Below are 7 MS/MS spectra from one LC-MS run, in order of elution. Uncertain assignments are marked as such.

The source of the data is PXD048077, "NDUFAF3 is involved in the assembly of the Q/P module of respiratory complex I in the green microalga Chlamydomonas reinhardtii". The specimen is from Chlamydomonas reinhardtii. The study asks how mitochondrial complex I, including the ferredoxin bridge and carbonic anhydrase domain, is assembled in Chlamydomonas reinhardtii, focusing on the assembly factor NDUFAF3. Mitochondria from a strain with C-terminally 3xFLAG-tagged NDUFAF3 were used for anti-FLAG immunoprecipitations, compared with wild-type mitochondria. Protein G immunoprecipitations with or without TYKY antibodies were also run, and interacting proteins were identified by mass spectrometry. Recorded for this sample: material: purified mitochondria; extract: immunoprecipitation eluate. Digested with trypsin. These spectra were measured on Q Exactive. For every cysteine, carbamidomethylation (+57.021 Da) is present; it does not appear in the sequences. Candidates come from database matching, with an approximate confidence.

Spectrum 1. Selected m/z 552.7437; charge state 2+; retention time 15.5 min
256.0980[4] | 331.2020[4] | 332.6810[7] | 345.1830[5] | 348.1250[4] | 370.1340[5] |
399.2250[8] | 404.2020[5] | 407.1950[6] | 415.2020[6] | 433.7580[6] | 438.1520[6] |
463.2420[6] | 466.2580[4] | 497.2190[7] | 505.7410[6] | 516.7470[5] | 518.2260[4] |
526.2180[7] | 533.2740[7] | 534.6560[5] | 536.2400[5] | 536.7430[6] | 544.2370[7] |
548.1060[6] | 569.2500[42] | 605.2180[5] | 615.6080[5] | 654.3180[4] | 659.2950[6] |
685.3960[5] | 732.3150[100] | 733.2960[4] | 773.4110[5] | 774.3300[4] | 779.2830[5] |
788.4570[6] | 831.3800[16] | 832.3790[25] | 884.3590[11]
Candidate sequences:
#1 DSAVYYCAR	moderate, 65%
#2 something unlisted	very weak, 35%
Fragment assignments:
256.0980[4] "unassigned" | 331.2020[4] "unassigned" | 332.6810[7] "unassigned" | 345.1830[5] "unassigned" | 348.1250[4] "unassigned" | 370.1340[5] "unassigned" |
399.2250[8] "unassigned" | 404.2020[5] "unassigned" | 407.1950[6] "unassigned" | 415.2020[6] "unassigned" | 433.7580[6] "unassigned" | 438.1520[6] "unassigned" |
463.2420[6] "unassigned" | 466.2580[4] "unassigned" | 497.2190[7] "unassigned" | 505.7410[6] "unassigned" | 516.7470[5] "unassigned" | 518.2260[4] "b5-H2O" |
526.2180[7] "unassigned" | 533.2740[7] "unassigned" | 534.6560[5] "unassigned" | 536.2400[5] "b5" | 536.7430[6] "unassigned" | 544.2370[7] "prec-NH3++" |
548.1060[6] "unassigned" | 569.2500[42] "y4" | 605.2180[5] "unassigned" | 615.6080[5] "unassigned" | 654.3180[4] "unassigned" | 659.2950[6] "unassigned" |
685.3960[5] "unassigned" | 732.3150[100] "y5" | 733.2960[4] "unassigned" | 773.4110[5] "unassigned" | 774.3300[4] "unassigned" | 779.2830[5] "unassigned" |
788.4570[6] "unassigned" | 831.3800[16] "y6" | 832.3790[25] "unassigned" | 884.3590[11] "unassigned"

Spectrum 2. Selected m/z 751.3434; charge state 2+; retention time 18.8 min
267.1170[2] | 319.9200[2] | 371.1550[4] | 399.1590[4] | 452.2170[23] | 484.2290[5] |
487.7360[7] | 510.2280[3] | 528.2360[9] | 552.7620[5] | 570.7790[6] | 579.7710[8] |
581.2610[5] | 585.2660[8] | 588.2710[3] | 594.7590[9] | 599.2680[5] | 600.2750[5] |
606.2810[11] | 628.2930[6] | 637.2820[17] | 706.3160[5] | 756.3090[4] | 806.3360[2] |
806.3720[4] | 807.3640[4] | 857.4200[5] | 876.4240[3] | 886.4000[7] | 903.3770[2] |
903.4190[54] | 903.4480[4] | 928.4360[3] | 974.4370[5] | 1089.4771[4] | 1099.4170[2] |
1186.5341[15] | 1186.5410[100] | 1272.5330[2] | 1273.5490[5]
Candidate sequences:
#1 DLSPDAPAEAST[+27.9949]SGR	very weak, 30%
#2 DLSPDAPAEAS[+27.9949]TSGR	very weak, 30%
#3 DLSPDAPAEASTS[+27.9949]GR	very weak, 30%
Positional isomers that this scan does not fully resolve.
Fragment assignments under the best match:
267.1170[2] "unassigned" | 319.9200[2] "unassigned" | 371.1550[4] "int SPDA" | 399.1590[4] "unassigned" | 452.2170[23] "y9++" | 484.2290[5] "unassigned" |
487.7360[7] "y10++" | 510.2280[3] "b5-H2O" | 528.2360[9] "b5" | 552.7620[5] "unassigned" | 570.7790[6] "unassigned" | 579.7710[8] "unassigned" |
581.2610[5] "b6-H2O" | 585.2660[8] "y12-NH3++" | 588.2710[3] "y6-H2O" | 594.7590[9] "unassigned" | 599.2680[5] "b6" | 600.2750[5] "unassigned" |
606.2810[11] "y6" | 628.2930[6] "y13-H2O++" | 637.2820[17] "y13++" | 706.3160[5] "unassigned" | 756.3090[4] "unassigned" | 806.3360[2] "unassigned" |
806.3720[4] "y8" | 807.3640[4] "unassigned" | 857.4200[5] "unassigned" | 876.4240[3] "unassigned" | 886.4000[7] "y9-NH3" | 903.3770[2] "unassigned" |
903.4190[54] "y9" | 903.4480[4] "unassigned" | 928.4360[3] "unassigned" | 974.4370[5] "y10" | 1089.4771[4] "y11" | 1099.4170[2] "unassigned" |
1186.5341[15] "y12" | 1186.5410[100] "unassigned" | 1272.5330[2] "unassigned" | 1273.5490[5] "y13"

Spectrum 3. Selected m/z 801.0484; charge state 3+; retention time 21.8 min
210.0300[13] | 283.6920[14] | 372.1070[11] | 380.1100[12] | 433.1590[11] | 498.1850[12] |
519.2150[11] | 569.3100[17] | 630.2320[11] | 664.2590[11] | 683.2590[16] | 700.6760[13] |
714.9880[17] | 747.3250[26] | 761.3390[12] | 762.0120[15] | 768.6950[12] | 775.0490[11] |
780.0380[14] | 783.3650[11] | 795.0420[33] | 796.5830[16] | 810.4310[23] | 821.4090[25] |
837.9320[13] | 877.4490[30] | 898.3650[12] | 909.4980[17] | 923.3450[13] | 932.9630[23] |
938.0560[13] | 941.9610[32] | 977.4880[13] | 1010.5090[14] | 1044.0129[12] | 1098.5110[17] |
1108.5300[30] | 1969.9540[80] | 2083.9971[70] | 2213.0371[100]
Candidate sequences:
#1 TSQN[+0.9840]SELNNM[+15.9949]QDLVEDYKKK	weak, 45%
#2 TSQNSELNNM[+15.9949]QDLVEDYKKK via the M+1 peak	very weak, 20%
#3 TSQ[+0.9840]NSELNNM[+15.9949]QDLVEDYKKK	very weak, 20%
#4 something unlisted	very weak, 15%
Fragment assignments under the best match:
210.0300[13] "unassigned" | 283.6920[14] "y4++" | 372.1070[11] "unassigned" | 380.1100[12] "unassigned" | 433.1590[11] "unassigned" | 498.1850[12] "unassigned" |
519.2150[11] "unassigned" | 569.3100[17] "y9++" | 630.2320[11] "b6-H2O" | 664.2590[11] "unassigned" | 683.2590[16] "unassigned" | 700.6760[13] "unassigned" |
714.9880[17] "unassigned" | 747.3250[26] "unassigned" | 761.3390[12] "b7" | 762.0120[15] "unassigned" | 768.6950[12] "unassigned" | 775.0490[11] "unassigned" |
780.0380[14] "unassigned" | 783.3650[11] "unassigned" | 795.0420[33] "prec-H2O+++" | 796.5830[16] "unassigned" | 810.4310[23] "y6" | 821.4090[25] "unassigned" |
837.9320[13] "unassigned" | 877.4490[30] "y14++" | 898.3650[12] "unassigned" | 909.4980[17] "y7" | 923.3450[13] "unassigned" | 932.9630[23] "y15-H2O++" |
938.0560[13] "unassigned" | 941.9610[32] "y15++" | 977.4880[13] "unassigned" | 1010.5090[14] "unassigned" | 1044.0129[12] "unassigned" | 1098.5110[17] "y18-NH3++" |
1108.5300[30] "unassigned" | 1969.9540[80] "y16" | 2083.9971[70] "unassigned" | 2213.0371[100] "y18"

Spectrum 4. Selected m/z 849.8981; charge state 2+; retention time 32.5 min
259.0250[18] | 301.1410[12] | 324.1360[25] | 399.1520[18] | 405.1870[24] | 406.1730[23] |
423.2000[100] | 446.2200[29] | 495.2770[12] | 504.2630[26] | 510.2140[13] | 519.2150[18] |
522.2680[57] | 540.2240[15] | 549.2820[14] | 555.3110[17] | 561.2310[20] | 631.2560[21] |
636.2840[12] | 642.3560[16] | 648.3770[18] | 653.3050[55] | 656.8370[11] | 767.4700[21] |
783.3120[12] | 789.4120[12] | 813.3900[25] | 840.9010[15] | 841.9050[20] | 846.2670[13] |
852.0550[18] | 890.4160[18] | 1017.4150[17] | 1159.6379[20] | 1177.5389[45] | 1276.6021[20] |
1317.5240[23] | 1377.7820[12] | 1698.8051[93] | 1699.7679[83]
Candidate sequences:
#1 N[+0.9840]HAVVMPDADVDSTVK	moderate, 75%
#2 something unlisted	very weak, 25%
Fragment assignments:
259.0250[18] "unassigned" | 301.1410[12] "unassigned" | 324.1360[25] "b3" | 399.1520[18] "int PDAD" | 405.1870[24] "b4-H2O" | 406.1730[23] "b4-NH3" |
423.2000[100] "b4" | 446.2200[29] "unassigned" | 495.2770[12] "unassigned" | 504.2630[26] "b5-H2O" | 510.2140[13] "unassigned" | 519.2150[18] "unassigned" |
522.2680[57] "b5" | 540.2240[15] "unassigned" | 549.2820[14] "y5" | 555.3110[17] "unassigned" | 561.2310[20] "unassigned" | 631.2560[21] "unassigned" |
636.2840[12] "b6-NH3" | 642.3560[16] "unassigned" | 648.3770[18] "unassigned" | 653.3050[55] "b6" | 656.8370[11] "unassigned" | 767.4700[21] "unassigned" |
783.3120[12] "unassigned" | 789.4120[12] "unassigned" | 813.3900[25] "unassigned" | 840.9010[15] "prec-H2O++" | 841.9050[20] "unassigned" | 846.2670[13] "unassigned" |
852.0550[18] "unassigned" | 890.4160[18] "unassigned" | 1017.4150[17] "unassigned" | 1159.6379[20] "unassigned" | 1177.5389[45] "y11" | 1276.6021[20] "y12" |
1317.5240[23] "unassigned" | 1377.7820[12] "unassigned" | 1698.8051[93] "prec" | 1699.7679[83] "unassigned"

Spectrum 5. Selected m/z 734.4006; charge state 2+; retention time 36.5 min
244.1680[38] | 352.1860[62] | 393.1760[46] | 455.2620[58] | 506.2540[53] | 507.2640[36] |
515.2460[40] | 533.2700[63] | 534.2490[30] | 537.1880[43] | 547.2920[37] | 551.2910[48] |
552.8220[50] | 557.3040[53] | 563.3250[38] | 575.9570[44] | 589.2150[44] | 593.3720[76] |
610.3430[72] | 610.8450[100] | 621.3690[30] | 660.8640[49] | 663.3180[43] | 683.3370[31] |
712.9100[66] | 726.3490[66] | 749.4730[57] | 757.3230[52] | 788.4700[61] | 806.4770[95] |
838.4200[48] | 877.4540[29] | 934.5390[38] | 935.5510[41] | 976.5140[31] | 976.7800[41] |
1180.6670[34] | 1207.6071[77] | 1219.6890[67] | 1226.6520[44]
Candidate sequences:
#1 FTN[+0.9840]GLQGGVHIVPK	very strong, 98%
Chemical formula: C67H106N18O19
Bond coverage: 8 of 13
Fragment assignments:
244.1680[38] "y2" | 352.1860[62] "unassigned" | 393.1760[46] "unassigned" | 455.2620[58] "unassigned" | 506.2540[53] "a5" | 507.2640[36] "unassigned" |
515.2460[40] "unassigned" | 533.2700[63] "unassigned" | 534.2490[30] "b5" | 537.1880[43] "unassigned" | 547.2920[37] "unassigned" | 551.2910[48] "unassigned" |
552.8220[50] "y11++" | 557.3040[53] "unassigned" | 563.3250[38] "unassigned" | 575.9570[44] "unassigned" | 589.2150[44] "unassigned" | 593.3720[76] "y5" |
610.3430[72] "y12++" | 610.8450[100] "y12++ M+1" | 621.3690[30] "unassigned" | 660.8640[49] "y13++" | 663.3180[43] "unassigned" | 683.3370[31] "unassigned" |
712.9100[66] "unassigned" | 726.3490[66] "unassigned" | 749.4730[57] "y7" | 757.3230[52] "unassigned" | 788.4700[61] "unassigned" | 806.4770[95] "y8" |
838.4200[48] "unassigned" | 877.4540[29] "unassigned" | 934.5390[38] "y9" | 935.5510[41] "unassigned" | 976.5140[31] "unassigned" | 976.7800[41] "unassigned" |
1180.6670[34] "unassigned" | 1207.6071[77] "b12-NH3" | 1219.6890[67] "y12" | 1226.6520[44] "unassigned"

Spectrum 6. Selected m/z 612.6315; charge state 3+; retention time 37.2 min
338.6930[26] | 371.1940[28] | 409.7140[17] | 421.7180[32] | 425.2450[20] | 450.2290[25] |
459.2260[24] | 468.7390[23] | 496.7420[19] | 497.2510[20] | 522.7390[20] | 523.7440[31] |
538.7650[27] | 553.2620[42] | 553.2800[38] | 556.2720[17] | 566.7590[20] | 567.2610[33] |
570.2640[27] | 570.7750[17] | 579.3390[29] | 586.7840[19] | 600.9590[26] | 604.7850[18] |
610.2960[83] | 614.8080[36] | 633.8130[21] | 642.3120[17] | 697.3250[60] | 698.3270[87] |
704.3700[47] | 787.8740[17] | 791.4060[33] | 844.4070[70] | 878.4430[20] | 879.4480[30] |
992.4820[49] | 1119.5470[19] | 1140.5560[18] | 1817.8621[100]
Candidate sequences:
#1 KGSLGGGFSSGGFSGGSFSR	strong, 90%
Chemical formula: C79H118N24O27
Bond coverage: 8 of 19
Specificity: one end was not made by the enzyme
Fragment assignments:
338.6930[26] "unassigned" | 371.1940[28] "unassigned" | 409.7140[17] "unassigned" | 421.7180[32] "unassigned" | 425.2450[20] "b5-H2O" | 450.2290[25] "unassigned" |
459.2260[24] "b11-H2O++" | 468.7390[23] "unassigned" | 496.7420[19] "b12++" | 497.2510[20] "unassigned" | 522.7390[20] "unassigned" | 523.7440[31] "unassigned" |
538.7650[27] "unassigned" | 553.2620[42] "unassigned" | 553.2800[38] "y5" | 556.2720[17] "unassigned" | 566.7590[20] "y12++" | 567.2610[33] "unassigned" |
570.2640[27] "unassigned" | 570.7750[17] "unassigned" | 579.3390[29] "unassigned" | 586.7840[19] "unassigned" | 600.9590[26] "unassigned" | 604.7850[18] "b14-H2O++" |
610.2960[83] "y6" | 614.8080[36] "unassigned" | 633.8130[21] "unassigned" | 642.3120[17] "b15++" | 697.3250[60] "y7" | 698.3270[87] "unassigned" |
704.3700[47] "b8" | 787.8740[17] "b18++" | 791.4060[33] "b9" | 844.4070[70] "y8" | 878.4430[20] "b10" | 879.4480[30] "unassigned" |
992.4820[49] "b12" | 1119.5470[19] "unassigned" | 1140.5560[18] "unassigned" | 1817.8621[100] "unassigned"

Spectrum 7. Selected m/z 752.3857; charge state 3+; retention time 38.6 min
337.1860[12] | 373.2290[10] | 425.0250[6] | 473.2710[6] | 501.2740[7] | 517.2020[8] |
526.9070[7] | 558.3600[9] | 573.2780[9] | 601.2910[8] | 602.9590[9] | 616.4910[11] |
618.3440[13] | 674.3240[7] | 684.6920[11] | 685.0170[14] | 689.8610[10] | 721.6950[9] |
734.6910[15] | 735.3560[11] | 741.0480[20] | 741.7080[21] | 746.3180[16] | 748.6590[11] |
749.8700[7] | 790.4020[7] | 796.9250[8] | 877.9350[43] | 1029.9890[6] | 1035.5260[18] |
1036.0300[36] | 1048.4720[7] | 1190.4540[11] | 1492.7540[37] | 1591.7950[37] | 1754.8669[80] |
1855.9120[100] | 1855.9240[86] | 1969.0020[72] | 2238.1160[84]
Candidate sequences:
#1 GQTLTYVN[+0.9840]GYQREDALAQVK	moderate, 70%
#2 GQTLTYVNGYQ[+0.9840]REDALAQVK	very weak, 15%
#3 something unlisted	very weak, 15%
Positional isomers that this scan does not fully resolve.
Fragment assignments under the best match:
337.1860[12] "unassigned" | 373.2290[10] "unassigned" | 425.0250[6] "unassigned" | 473.2710[6] "a5" | 501.2740[7] "b5" | 517.2020[8] "unassigned" |
526.9070[7] "unassigned" | 558.3600[9] "y5" | 573.2780[9] "unassigned" | 601.2910[8] "unassigned" | 602.9590[9] "unassigned" | 616.4910[11] "unassigned" |
618.3440[13] "unassigned" | 674.3240[7] "unassigned" | 684.6920[11] "unassigned" | 685.0170[14] "unassigned" | 689.8610[10] "unassigned" | 721.6950[9] "unassigned" |
734.6910[15] "unassigned" | 735.3560[11] "unassigned" | 741.0480[20] "unassigned" | 741.7080[21] "unassigned" | 746.3180[16] "unassigned" | 748.6590[11] "unassigned" |
749.8700[7] "unassigned" | 790.4020[7] "unassigned" | 796.9250[8] "unassigned" | 877.9350[43] "y15++" | 1029.9890[6] "unassigned" | 1035.5260[18] "y18++" |
1036.0300[36] "y18++ M+1" | 1048.4720[7] "unassigned" | 1190.4540[11] "unassigned" | 1492.7540[37] "y13" | 1591.7950[37] "y14" | 1754.8669[80] "y15" |
1855.9120[100] "unassigned" | 1855.9240[86] "y16" | 1969.0020[72] "y17" | 2238.1160[84] "unassigned"